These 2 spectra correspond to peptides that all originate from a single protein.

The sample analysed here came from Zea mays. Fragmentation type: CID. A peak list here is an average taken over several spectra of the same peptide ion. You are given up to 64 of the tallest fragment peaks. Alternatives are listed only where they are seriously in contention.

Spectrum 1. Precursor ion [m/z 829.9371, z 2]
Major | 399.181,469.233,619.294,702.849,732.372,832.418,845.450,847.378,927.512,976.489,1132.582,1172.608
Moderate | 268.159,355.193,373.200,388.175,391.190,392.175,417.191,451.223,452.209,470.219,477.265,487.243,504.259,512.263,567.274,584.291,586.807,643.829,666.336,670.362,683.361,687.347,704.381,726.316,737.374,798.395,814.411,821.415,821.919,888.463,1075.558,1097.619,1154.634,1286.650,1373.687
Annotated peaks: 504.259 (y4), 619.294 (y5 +D), 732.372 (y6 +L), 845.450 (y7 +L), 976.489 (y8 +M), 1075.558 (y9 +V), 1172.608 (y10 +P), 586.807 (y10++), 1286.650 (y11 +N), 643.829 (y11++), 1373.687 (y12 +S), 687.347 (y12++), 373.200 (b4), 487.243 (b5 +N), 584.291 (b6 +P), 683.361 (b7 +V), 814.411 (b8 +M), 268.159 (b3-H2O), 355.193 (b4-H2O), 469.233 (b5-H2O), 470.219 (b5-NH3), 567.274 (b6-NH3), 666.336 (b7-NH3), 821.415 (parent-NH3++), 388.175 (int. SVSN), 821.919 (parent-NH3++ M+1)
Best hit: VSVSNPVMLLDEIDK (99%)

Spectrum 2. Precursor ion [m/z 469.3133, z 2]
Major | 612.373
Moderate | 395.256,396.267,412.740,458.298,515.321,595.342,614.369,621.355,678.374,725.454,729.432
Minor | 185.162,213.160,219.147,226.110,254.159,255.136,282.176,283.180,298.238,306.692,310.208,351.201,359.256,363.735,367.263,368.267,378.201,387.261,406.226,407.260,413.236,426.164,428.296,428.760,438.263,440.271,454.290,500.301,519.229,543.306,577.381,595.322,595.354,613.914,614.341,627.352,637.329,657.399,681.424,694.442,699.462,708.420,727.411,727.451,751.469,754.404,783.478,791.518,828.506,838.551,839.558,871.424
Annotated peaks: 387.261 (y3 +IVR), 458.298 (y4 +A), 515.321 (y5 +G), 612.373 (y6 +P), 306.692 (y6++), 725.454 (y7 +L), 838.551 (y8 +L), 213.160 (b2 +VL), 595.354 (y6-NH3), 708.420 (y7-NH3), 185.162 (a2), 298.238 (a3), 438.263 (int. PGAIV)
Best hit: VLLPGAIVR (99%)

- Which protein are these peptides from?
  Lon protease homolog 2, peroxisomal (LON1, P93647).

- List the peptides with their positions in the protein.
  VLLPGAIVR (21-29), VSVSNPVMLLDEIDK (466-480).

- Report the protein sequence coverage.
  Of the 885 residues in the protein, the peptides cover 24, or 3%.